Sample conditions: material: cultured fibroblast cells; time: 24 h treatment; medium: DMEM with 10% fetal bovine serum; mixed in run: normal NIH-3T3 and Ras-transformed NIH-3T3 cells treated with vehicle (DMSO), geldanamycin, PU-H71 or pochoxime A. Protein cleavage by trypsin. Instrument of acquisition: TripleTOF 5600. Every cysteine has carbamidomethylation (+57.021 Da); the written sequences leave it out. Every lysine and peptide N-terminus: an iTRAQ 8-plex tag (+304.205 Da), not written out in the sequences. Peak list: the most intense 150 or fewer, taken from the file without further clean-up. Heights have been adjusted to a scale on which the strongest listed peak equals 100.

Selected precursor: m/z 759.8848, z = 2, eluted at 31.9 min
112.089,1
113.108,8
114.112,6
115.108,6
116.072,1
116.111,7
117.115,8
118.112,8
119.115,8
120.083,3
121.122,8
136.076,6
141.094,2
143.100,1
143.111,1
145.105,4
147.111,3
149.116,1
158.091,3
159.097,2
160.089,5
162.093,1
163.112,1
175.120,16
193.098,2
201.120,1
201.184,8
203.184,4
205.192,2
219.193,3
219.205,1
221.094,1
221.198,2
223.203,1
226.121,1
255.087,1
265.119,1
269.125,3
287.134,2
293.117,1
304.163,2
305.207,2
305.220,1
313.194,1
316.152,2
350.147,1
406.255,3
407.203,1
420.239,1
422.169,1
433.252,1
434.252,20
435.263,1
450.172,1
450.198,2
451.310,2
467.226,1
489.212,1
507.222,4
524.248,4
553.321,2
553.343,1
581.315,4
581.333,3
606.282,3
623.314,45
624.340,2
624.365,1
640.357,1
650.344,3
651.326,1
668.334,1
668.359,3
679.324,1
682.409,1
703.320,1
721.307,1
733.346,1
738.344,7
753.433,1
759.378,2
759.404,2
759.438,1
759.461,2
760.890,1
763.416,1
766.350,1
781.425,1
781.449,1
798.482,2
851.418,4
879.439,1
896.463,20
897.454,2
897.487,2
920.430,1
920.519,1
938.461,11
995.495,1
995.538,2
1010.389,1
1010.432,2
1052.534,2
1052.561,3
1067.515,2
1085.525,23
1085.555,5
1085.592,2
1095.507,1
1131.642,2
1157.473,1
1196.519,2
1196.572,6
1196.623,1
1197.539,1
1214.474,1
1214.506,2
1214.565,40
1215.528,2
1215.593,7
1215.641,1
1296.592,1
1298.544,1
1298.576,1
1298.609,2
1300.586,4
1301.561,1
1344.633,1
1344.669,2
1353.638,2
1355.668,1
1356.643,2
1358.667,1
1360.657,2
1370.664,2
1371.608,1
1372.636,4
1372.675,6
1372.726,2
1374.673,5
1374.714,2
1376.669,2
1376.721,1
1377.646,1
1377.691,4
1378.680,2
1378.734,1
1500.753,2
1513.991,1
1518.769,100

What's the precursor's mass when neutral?
Result 1517.755 Da; calc: (m/z − 1.00728) × 2.

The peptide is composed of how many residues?
Its length is 10 residues.

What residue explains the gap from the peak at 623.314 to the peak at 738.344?
The residue matching the gap of 115.030 is aspartate (D), residue mass 115.027.

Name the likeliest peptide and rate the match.
EFSIDVGYER
Est. probability: 99%
Other candidates: none found

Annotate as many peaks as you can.
113.11 tag reporter, 114.11 tag reporter, 115.11 tag reporter, 116.11 tag reporter, 117.12 tag reporter, 118.11 tag reporter, 119.12 tag reporter, 121.12 tag reporter, 136.08 Y immonium, 158.09 y_1-NH3, 175.12 y_1, 287.13 y_2-NH3, 304.16 y_2, 316.15 SID internal, 434.25 b_1, 450.20 y_3-NH3, 467.23 y_3, 507.22 y_4-NH3, 524.25 y_4, 623.31 y_5, 640.36 a_3, 650.34 b_3-H2O, 668.36 b_3, 738.34 y_6, 781.45 b_4, 851.42 y_7, 896.46 b_5, 938.46 y_8, 995.54 b_6, 1052.56 b_7, 1067.52 y_9-H2O, 1085.53 y_9, 1344.67 b_9, 1518.77 precursor

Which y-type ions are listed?
y1, y2, y3, y4, y5, y6, y7, y8 and y9.

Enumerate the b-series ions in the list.
b1, b3, b4, b5, b6, b7 and b9.

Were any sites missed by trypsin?
No, none.

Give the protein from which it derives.
Actin-related protein 3 (Actr3, Q99JY9), residues 266 to 275.